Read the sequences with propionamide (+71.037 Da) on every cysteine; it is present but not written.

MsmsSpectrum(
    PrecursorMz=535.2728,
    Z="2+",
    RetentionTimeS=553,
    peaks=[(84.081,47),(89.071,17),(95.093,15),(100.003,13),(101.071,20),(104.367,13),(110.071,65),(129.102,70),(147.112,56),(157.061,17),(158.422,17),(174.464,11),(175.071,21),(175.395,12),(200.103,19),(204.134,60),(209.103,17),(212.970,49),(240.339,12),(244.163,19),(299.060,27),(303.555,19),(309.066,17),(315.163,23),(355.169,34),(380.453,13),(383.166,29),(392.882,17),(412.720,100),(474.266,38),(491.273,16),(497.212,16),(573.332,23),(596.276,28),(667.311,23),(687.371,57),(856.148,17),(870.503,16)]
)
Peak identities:
412.720	y8++
129.102	y1-H2O
110.071	imm H
204.134	y2
687.371	y7
147.112	y1
84.081	imm K-NH3
474.266	y5
355.169	a4
383.166	b4
596.276	b6
573.332	y6
667.311	b7
315.163	y3-NH3
175.071	b2
101.071	imm Q
200.103	internal AQ
157.061	b2-H2O
209.103	internal AH
497.212	b5
Candidate: SSAHNVAAQGK
Conf.: 99%
Modifications: none; Molecular formula: C43H72N16O16; Precursor mass error: -0.2 ppm; Intensity explained: 70%; Bond coverage: 8 of 10; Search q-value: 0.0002; Protein: Rab GDP dissociation inhibitor beta (GDI2, P50397); Position in protein: 338-348; Species: Bos taurus; Order not shown by the fragments: A8-Q9

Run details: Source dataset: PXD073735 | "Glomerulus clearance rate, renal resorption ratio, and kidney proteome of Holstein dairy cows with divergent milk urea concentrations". The sample was taken from Bos taurus. The sample: strain: German Holstein; material: kidney cortex and medulla; medium: total mixed ration, 15% crude protein. The protease here was trypsin. Acquisition instrument: Q Exactive HF.